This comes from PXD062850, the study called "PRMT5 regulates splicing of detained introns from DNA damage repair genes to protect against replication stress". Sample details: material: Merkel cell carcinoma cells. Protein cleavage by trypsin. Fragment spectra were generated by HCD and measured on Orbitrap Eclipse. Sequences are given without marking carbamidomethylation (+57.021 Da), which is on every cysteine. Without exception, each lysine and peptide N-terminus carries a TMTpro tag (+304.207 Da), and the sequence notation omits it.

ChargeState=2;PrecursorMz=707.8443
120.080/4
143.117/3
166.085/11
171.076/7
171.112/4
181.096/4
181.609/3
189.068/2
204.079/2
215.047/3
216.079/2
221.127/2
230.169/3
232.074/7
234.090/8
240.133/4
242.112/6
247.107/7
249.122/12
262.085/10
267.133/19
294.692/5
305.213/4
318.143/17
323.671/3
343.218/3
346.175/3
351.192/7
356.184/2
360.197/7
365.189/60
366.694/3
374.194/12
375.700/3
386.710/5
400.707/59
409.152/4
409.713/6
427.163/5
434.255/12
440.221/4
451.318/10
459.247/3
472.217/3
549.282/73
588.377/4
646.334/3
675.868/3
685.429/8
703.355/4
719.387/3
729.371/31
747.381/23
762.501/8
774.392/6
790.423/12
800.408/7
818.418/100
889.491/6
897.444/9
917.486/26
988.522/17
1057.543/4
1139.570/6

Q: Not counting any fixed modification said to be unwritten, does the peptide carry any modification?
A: No modification to report.

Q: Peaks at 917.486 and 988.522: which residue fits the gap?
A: With a residue mass of 71.037, alanine (A) matches the gap of 71.036.

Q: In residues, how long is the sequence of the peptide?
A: Residues: 10.

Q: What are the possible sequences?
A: EDPTAVACTF 99%

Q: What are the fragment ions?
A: 120.080 -> F immonium, 143.117 -> internal AV-CO, 166.085 -> y1, 171.112 -> internal AV, 204.079 -> internal AC-CO, 232.074 -> internal AC, 234.090 -> internal CT-CO, 249.122 -> y2-H2O, 262.085 -> internal CT, 267.133 -> y2, 305.213 -> intact tag, 409.152 -> y3-H2O, 427.163 -> y3, 434.255 -> b1, 549.282 -> b2, 646.334 -> b3, 719.387 -> a4, 729.371 -> b4-H2O, 747.381 -> b4, 790.423 -> a5, 800.408 -> b5-H2O, 818.418 -> b5, 889.491 -> a6, 917.486 -> b6, 988.522 -> b7